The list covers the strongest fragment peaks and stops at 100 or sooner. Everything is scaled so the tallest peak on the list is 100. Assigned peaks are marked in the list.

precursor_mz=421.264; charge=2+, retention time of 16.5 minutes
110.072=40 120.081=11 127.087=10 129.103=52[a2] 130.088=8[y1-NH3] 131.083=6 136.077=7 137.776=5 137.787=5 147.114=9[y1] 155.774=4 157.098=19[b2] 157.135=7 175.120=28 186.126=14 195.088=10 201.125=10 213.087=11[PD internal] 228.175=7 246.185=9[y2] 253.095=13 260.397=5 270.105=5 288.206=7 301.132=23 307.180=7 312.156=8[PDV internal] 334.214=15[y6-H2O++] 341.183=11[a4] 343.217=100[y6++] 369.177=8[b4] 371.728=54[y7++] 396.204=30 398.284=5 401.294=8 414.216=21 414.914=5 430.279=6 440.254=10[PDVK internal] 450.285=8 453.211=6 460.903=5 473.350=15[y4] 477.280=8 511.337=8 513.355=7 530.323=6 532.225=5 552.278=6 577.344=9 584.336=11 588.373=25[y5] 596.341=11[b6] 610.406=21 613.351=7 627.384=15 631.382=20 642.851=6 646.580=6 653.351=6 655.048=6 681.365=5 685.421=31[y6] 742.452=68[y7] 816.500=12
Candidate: VGPDVKVK
Conf.: 99%
Not ruled out: none
Modified residues: none | Share of listed intensity explained: 49% | Backbone bonds with an ion: 6 of 7 | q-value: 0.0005 | From protein: Deoxyribose-phosphate aldolase (deoC, A0A8S0Y0U5) | Residues: 175-182 | Organism: Acididesulfobacillus acetoxydans | Termini: one end was not made by the enzyme | Stretches of unproven order: V5-K6

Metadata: Sample organism: Acididesulfobacillus acetoxydans. Experimental condition: strain: DSM 29876; material: cells; medium: anoxic basal medium with glycerol and yeast extract; time: mid-exponential phase; treatment: sulfate as electron acceptor (20 mM sulfate). The protease used was trypsin. MS/MS on Orbitrap Exploris 480, fragmentation by HCD.